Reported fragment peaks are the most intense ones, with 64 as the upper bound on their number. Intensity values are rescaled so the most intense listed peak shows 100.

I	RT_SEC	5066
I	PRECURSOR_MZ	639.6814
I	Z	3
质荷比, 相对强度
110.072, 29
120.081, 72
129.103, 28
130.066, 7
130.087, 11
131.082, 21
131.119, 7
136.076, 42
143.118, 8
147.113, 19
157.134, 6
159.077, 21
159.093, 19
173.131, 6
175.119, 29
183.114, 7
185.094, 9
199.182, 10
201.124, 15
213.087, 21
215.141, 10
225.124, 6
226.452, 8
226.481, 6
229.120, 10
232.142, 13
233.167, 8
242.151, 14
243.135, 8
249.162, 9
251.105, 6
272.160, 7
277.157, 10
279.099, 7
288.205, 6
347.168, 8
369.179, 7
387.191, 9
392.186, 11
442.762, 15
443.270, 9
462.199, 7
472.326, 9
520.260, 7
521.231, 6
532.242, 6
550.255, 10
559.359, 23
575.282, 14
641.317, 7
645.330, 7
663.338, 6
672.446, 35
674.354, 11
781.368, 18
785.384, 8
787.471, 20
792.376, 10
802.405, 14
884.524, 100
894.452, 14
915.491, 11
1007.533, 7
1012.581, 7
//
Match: SALDYLELQPDLSALIR (confidence 99%)
Formula: C86H141N21O28 | Theoretical neutral mass: 1916.0255 Da | Error: -1.6 ppm | Matched intensity: 58% | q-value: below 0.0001 | Residues the ladder does not order: S1-A2, A14-L15
Peak annotations:
131.082 → a_2
136.076 → Y immonium
159.077 → b_2
173.131 → int LS-CO
175.119 → y_1
183.114 → int LS-H2O
185.094 → int PD-CO
201.124 → int LS
213.087 → int PD
215.141 → int LE-CO
225.124 → int LE-H2O
229.120 → int LD
242.151 → int LQ
243.135 → int LE
249.162 → int YL-CO
251.105 → int DY-CO
272.160 → b_3
277.157 → int YL
279.099 → int DY
288.205 → y_2
369.179 → b_4-H2O
387.191 → b_4
392.186 → int LDY
442.762 → y_8^2
472.326 → y_4
532.242 → b_5-H2O
550.255 → b_5
559.359 → y_5
645.330 → b_6-H2O
663.338 → b_6
672.446 → y_6
787.471 → y_7
792.376 → b_7
884.524 → y_8
1012.581 → y_9

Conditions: Proteins were proteolysed with trypsin. Fragment ions were generated by HCD.